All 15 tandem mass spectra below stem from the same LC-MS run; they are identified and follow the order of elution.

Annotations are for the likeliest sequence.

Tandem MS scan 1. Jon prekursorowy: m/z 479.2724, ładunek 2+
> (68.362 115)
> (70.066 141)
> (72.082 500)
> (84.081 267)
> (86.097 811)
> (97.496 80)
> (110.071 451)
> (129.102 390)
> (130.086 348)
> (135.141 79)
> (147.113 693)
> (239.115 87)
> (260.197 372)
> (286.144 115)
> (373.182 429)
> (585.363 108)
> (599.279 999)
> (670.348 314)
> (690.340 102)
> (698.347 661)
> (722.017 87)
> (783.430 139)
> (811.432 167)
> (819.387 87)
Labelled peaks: 147.113 = y1 +K | 260.197 = y2 +L | 585.363 = y5 +PEV | 373.182 = b3 +TRD | 599.279 = b5 +PE | 698.347 = b6 +V | 811.432 = b7 +L | 129.102 = y1-18 | 130.086 = y1-17 | 670.348 = a6 | 70.066 = immonium P | 72.082 = immonium V | 84.081 = immonium K-17 | 86.097 = immonium L/I
Putative peptide: TRDPEVLK
Est. probability: 0.99

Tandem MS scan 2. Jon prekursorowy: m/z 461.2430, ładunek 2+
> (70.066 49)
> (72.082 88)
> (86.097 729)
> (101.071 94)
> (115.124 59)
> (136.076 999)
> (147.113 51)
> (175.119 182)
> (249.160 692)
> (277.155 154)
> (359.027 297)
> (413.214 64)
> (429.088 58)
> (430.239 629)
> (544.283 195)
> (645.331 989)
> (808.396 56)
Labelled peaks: 175.119 = y1 +R | 430.239 = y4 +PAS | 544.283 = y5 +N | 645.331 = y6 +T | 808.396 = y7 +Y | 277.155 = b2 +LY | 413.214 = y4-17 | 249.160 = a2 | 70.066 = immonium P | 86.097 = immonium L/I | 136.076 = immonium Y
Putative peptide: LYTNPASR
Est. probability: 0.99

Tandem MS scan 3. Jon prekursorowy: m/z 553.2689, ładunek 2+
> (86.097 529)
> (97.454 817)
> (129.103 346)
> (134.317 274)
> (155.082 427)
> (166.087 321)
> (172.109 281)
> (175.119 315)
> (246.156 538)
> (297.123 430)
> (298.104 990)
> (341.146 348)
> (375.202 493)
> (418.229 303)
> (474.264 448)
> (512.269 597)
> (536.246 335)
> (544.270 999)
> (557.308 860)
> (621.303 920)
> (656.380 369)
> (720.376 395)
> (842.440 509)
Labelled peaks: 175.119 = y1 +R | 246.156 = y2 +A | 375.202 = y3 +E | 474.264 = y4 +V | 621.303 = y5 +M(+15.99) | 720.376 = y6 +V | 557.308 = y5-64 | 842.440 = y8-64 | 297.123 = b3-18 | 298.104 = b3-17 | 172.109 = a2 | 544.270 = precursor-18(2+)
Putative peptide: QADAVM(+15.99)VEAR
Est. probability: 0.99

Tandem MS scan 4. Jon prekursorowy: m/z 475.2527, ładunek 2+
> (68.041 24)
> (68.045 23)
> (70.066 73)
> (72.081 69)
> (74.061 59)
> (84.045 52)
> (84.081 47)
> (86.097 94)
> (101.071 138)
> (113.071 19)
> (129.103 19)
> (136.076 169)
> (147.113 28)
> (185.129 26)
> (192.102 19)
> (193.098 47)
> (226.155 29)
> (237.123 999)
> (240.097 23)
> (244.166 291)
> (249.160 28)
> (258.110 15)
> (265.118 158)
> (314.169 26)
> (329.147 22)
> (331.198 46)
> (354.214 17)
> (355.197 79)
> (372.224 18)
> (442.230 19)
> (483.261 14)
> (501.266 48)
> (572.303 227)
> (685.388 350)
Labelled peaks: 147.113 = y1 +K | 244.166 = y2 +P | 372.224 = y3 +Q | 501.266 = y4 +E | 572.303 = y5 +A | 685.388 = y6 +L | 265.118 = b2 +TY | 129.103 = y1-18 | 226.155 = y2-18 | 354.214 = y3-18 | 355.197 = y3-17 | 483.261 = y4-18 | 74.061 = a1 | 237.123 = a2 | 185.129 = int LA | 240.097 = int EQ-18 | 258.110 = int EQ | 314.169 = int LAE | 329.147 = int AEQ | 442.230 = int LAEQ | 70.066 = immonium P | 84.045 = immonium E-18 | 84.081 = immonium K-17 | 86.097 = immonium L/I | 101.071 = immonium Q | 136.076 = immonium Y
Putative peptide: TYLAEQPK
Est. probability: 0.99

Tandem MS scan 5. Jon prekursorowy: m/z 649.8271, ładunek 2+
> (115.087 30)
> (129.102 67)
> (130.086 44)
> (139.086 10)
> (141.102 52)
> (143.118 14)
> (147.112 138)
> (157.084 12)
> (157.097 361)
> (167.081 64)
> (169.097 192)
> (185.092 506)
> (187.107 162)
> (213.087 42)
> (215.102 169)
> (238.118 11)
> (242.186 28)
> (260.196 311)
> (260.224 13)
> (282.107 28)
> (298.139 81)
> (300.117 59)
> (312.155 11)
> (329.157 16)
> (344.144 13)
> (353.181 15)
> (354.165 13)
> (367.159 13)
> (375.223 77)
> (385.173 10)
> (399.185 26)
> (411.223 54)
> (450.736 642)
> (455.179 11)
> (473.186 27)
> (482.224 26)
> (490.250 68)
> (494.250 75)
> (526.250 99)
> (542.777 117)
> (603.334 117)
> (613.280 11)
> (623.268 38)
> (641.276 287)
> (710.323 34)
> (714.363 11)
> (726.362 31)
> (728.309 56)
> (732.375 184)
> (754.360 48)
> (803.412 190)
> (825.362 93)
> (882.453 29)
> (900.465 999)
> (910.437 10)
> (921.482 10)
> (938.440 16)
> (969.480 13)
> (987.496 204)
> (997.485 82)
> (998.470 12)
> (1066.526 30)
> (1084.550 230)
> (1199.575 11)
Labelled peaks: 147.112 = y1 +K | 260.196 = y2 +I | 375.223 = y3 +D | 490.250 = y4 +D | 603.334 = y5 +L | 732.375 = y6 +E | 803.412 = y7 +A | 900.465 = y8 +P | 450.736 = y8(2+) | 987.496 = y9 +S | 494.250 = y9(2+) | 1084.550 = y10 +P | 542.777 = y10(2+) | 1199.575 = y11 +D | 215.102 = b2 +VD | 312.155 = b3 +P | 399.185 = b4 +S | 129.102 = y1-18 | 130.086 = y1-17 | 242.186 = y2-18 | 714.363 = y6-18 | 882.453 = y8-18 | 969.480 = y9-18 | 187.107 = a2 | 141.102 = int PA-28 | 157.097 = int PS-28 | 167.081 = int PS-18 | 169.097 = int PA | 185.092 = int PS | 213.087 = int DP | 282.107 = int DPS-18 | 298.139 = int PAE | 300.117 = int DPS | 344.144 = int LDD | 353.181 = int PSPA | 385.173 = int SPAE | 411.223 = int PAEL | 473.186 = int ELDD | 482.224 = int PSPAE | 526.250 = int PAELD | 641.276 = int PAELDD
Putative peptide: VDPSPAELDDIK
Est. probability: 0.99

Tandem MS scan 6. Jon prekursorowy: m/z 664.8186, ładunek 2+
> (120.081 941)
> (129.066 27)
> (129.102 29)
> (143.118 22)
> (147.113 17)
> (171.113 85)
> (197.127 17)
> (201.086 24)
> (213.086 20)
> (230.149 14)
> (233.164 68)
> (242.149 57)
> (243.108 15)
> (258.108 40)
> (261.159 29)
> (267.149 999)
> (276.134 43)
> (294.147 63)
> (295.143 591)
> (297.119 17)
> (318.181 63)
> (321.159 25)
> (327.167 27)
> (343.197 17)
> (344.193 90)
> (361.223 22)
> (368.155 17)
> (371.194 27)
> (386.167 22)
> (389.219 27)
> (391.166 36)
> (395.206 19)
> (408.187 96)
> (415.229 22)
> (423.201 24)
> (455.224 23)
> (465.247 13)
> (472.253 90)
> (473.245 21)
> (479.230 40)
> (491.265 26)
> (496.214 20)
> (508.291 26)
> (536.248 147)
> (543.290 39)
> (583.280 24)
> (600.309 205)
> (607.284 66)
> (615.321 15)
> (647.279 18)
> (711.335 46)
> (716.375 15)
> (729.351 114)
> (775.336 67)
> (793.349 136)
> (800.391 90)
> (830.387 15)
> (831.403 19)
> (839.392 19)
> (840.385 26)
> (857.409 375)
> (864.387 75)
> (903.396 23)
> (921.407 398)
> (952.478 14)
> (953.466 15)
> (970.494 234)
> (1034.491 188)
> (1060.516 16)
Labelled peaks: 147.113 = y1 +K | 294.147 = y2 +M(+15.99) | 408.187 = y3 +N | 479.230 = y4 +A | 536.248 = y5 +G | 607.284 = y6 +A | 793.349 = y8 +EG | 864.387 = y9 +A | 921.407 = y10 +G | 1034.491 = y11 +L | 295.143 = b2 +FF | 465.247 = b4 +LG | 129.102 = y1-18 | 230.149 = y2-64 | 344.193 = y3-64 | 391.166 = y3-17 | 415.229 = y4-64 | 472.253 = y5-64 | 543.290 = y6-64 | 600.309 = y7-64 | 647.279 = y7-17 | 729.351 = y8-64 | 775.336 = y8-18 | 800.391 = y9-64 | 857.409 = y10-64 | 903.396 = y10-18 | 970.494 = y11-64 | 267.149 = a2 | 129.066 = int GA | 143.118 = int LG-28 | 171.113 = int LG | 201.086 = int AE | 233.164 = int FL-28 | 242.149 = int LGA | 243.108 = int GAN | 258.108 = int GAE | 261.159 = int FL | 318.181 = int FLG | 371.194 = int LGAE | 389.219 = int FLGA | 120.081 = immonium F
Putative peptide: FFLGAEGAGANM(+15.99)K
Est. probability: 0.99

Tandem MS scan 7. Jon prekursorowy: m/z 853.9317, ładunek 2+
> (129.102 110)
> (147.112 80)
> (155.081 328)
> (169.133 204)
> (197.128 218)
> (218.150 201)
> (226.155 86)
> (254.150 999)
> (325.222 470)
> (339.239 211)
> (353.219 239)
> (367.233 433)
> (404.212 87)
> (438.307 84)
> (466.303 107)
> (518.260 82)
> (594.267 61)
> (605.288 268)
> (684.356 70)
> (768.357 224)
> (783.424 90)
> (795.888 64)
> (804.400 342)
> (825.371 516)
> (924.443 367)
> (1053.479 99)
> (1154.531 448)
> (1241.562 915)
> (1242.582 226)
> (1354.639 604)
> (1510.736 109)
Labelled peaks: 147.112 = y1 +K | 218.150 = y2 +A | 404.212 = y4 +GE | 518.260 = y5 +N | 605.288 = y6 +S | 768.357 = y7 +Y | 825.371 = y8 +G | 924.443 = y9 +V | 1053.479 = y10 +E | 1154.531 = y11 +T | 1241.562 = y12 +S | 1354.639 = y13 +L | 1510.736 = y15 +GV | 804.400 = y16(2+) +P | 197.128 = b2 +VP | 254.150 = b3 +G | 353.219 = b4 +V | 466.303 = b5 +L | 783.424 = b8 +STE | 129.102 = y1-18 | 795.888 = y16-17(2+) | 169.133 = a2 | 226.155 = a3 | 325.222 = a4 | 438.307 = a5 | 155.081 = int PG | 367.233 = int PGVL
Putative peptide: VPGVLSTEVGYSNGEAK
Est. probability: 0.99

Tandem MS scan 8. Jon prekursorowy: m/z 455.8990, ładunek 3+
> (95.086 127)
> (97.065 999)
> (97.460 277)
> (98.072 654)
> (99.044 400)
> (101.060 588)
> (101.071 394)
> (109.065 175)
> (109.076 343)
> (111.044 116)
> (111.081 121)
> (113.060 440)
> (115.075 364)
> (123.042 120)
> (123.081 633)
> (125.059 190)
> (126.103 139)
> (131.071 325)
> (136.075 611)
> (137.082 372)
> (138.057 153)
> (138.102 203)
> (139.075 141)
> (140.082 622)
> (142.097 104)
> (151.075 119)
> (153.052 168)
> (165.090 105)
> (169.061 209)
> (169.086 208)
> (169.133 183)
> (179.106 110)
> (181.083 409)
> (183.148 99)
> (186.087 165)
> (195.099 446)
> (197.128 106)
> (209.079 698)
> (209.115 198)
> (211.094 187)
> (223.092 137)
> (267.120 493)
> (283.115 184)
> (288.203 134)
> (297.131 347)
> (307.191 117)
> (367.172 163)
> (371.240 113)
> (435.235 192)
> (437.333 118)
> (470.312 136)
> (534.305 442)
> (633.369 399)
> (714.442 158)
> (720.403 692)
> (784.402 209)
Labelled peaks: 288.203 = y2 +IR | 435.235 = y3 +M(+15.99) | 534.305 = y4 +V | 784.402 = y6 +SY | 186.087 = b2 +GQ | 371.240 = y3-64 | 633.369 = y5-64 | 720.403 = y6-64 | 169.061 = b2-17 | 101.071 = immonium Q | 136.075 = immonium Y
Putative peptide: GQEAPVSYVM(+15.99)IR
Est. probability: 0.90

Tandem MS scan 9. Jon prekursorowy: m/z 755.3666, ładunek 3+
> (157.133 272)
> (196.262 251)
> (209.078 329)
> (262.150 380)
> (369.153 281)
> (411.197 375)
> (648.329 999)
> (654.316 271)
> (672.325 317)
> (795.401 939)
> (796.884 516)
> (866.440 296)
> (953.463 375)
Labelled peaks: 262.150 = y2 +SR | 648.329 = y6 | 795.401 = y7 +F | 953.463 = y9 +SA | 796.884 = y16(2+) | 672.325 = b9 | 866.440 = b11 +PP | 411.197 = b6-18 | 654.316 = b9-18
Putative peptide: GGAATATAAPPAAESSSAFGSELSR
Est. probability: 0.90

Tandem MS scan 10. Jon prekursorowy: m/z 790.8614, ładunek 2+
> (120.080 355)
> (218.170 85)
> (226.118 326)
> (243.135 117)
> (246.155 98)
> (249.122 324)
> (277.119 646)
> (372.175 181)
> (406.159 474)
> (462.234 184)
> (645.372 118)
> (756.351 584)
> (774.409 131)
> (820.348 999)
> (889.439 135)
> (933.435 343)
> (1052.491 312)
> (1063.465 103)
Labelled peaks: 820.348 = y7 | 933.435 = y8 +I | 277.119 = b2 +FE | 406.159 = b3 +E | 756.351 = y7-64 | 249.122 = a2 | 243.135 = int EL | 372.175 = int EEL | 120.080 = immonium F
Putative peptide: FEELEIPADM(+15.99)QDK
Est. probability: 0.90

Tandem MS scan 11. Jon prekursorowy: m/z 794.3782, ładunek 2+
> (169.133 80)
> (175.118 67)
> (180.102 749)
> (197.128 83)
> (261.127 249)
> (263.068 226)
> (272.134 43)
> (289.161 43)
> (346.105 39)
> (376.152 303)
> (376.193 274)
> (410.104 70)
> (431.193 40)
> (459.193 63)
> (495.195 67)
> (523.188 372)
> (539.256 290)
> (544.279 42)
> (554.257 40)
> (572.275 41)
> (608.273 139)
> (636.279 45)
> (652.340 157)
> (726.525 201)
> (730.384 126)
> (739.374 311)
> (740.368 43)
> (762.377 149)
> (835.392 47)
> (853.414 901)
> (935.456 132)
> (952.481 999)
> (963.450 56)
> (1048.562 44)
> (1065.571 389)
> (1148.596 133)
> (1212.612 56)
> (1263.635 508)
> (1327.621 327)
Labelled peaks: 175.118 = y1 +R | 289.161 = y2 +N | 376.193 = y3 +S | 539.256 = y4 +Y | 652.340 = y5 +L | 739.374 = y6 +S | 853.414 = y7 +N | 952.481 = y8 +V | 1065.571 = y9 +I | 1212.612 = y10 +M(+15.99) | 1327.621 = y11 +D | 261.127 = b2 +LM(+15.99) | 376.152 = b3 +D | 523.188 = b4 +M(+15.99) | 272.134 = y2-17 | 935.456 = y8-17 | 1148.596 = y10-64 | 1263.635 = y11-64 | 197.128 = b2-64 | 459.193 = b4-64 | 572.275 = b5-64 | 495.195 = a4 | 762.377 = precursor-64(2+) | 263.068 = int M(+15.99)D | 410.104 = int M(+15.99)DM(+15.99)
Putative peptide: LM(+15.99)DM(+15.99)IVNSLYSNR
Est. probability: 0.99

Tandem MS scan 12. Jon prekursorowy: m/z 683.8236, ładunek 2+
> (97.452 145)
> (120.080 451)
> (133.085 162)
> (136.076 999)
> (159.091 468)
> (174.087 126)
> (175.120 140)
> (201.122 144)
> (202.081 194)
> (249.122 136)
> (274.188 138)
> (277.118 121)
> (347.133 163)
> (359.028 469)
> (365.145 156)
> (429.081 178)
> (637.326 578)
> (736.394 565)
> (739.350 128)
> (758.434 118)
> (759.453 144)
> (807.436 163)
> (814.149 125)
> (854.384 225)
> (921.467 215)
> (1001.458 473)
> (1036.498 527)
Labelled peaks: 175.120 = y1 +R | 274.188 = y2 +V | 637.326 = y5 +YAE | 736.394 = y6 +V | 807.436 = y7 +A | 921.467 = y8 +N | 1036.498 = y9 +D | 136.076 = immonium Y | 159.091 = immonium W
Putative peptide: GSWDNAVYAEVR
Est. probability: 0.99

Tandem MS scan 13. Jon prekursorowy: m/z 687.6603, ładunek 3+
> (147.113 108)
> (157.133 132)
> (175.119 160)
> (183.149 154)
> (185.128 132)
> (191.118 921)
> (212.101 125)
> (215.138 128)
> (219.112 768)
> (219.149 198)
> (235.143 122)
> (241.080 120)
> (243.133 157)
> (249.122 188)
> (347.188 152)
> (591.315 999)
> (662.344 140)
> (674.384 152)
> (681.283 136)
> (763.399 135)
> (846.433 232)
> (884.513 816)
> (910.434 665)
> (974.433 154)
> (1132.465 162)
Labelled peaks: 147.113 = y1 +K | 591.315 = y5 | 763.399 = y7 +TA | 910.434 = y8 +M(+15.99) | 219.112 = b2 +AF | 846.433 = y8-64 | 191.118 = a2 | 215.138 = int TI
Putative peptide: AFIDSGAQM(+15.99)TIM(+15.99)TAPFAEK
Est. probability: 0.90

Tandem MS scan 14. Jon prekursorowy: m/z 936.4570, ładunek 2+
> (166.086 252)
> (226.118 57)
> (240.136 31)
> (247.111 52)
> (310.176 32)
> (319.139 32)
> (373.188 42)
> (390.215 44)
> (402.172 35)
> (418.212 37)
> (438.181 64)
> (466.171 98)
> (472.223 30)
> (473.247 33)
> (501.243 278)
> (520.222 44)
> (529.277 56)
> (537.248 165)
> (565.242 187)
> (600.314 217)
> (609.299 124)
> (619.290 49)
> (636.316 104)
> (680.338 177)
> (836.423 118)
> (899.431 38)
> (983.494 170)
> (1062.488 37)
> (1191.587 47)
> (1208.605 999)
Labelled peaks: 310.176 = y2 +YK | 609.299 = y6 | 680.338 = y7 +A | 836.423 = y9 +GV | 983.494 = y10 +F | 1208.605 = y12 +PQ | 247.111 = b2 +VM(+15.99) | 565.242 = b6 | 1191.587 = y12-17 | 240.136 = b3-64 | 501.243 = b6-64 | 600.314 = b7-64 | 537.248 = a6 | 226.118 = int PQ | 319.139 = int GGGF | 373.188 = int PQF | 529.277 = int PQFGV
Putative peptide: VM(+15.99)GGGFVPQFGVAGGNAYK
Est. probability: 0.90

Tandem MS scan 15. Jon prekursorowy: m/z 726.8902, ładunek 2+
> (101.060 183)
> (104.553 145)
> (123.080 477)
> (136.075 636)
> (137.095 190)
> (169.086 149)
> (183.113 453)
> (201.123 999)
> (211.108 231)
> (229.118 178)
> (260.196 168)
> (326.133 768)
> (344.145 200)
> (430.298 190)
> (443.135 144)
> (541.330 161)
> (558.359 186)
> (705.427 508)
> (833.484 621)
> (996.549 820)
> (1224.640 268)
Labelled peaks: 260.196 = y2 +LK | 430.298 = y4 +GL | 558.359 = y5 +Q | 705.427 = y6 +F | 833.484 = y7 +Q | 996.549 = y8 +Y | 229.118 = b2 +EV | 344.145 = b3 +D | 541.330 = y5-17 | 211.108 = b2-18 | 326.133 = b3-18 | 201.123 = a2 | 136.075 = immonium Y
Putative peptide: EVDLYQFQGLLK
Est. probability: 0.99

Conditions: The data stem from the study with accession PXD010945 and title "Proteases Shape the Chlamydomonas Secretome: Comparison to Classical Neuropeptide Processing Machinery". Sample from Chlamydomonas reinhardtii. Experimental condition: material: soluble secretome of mating gametes; extract: SDS-PAGE gel slice, tryptic digest. Proteins were proteolysed with trypsin. Source instrument: Orbitrap Fusion.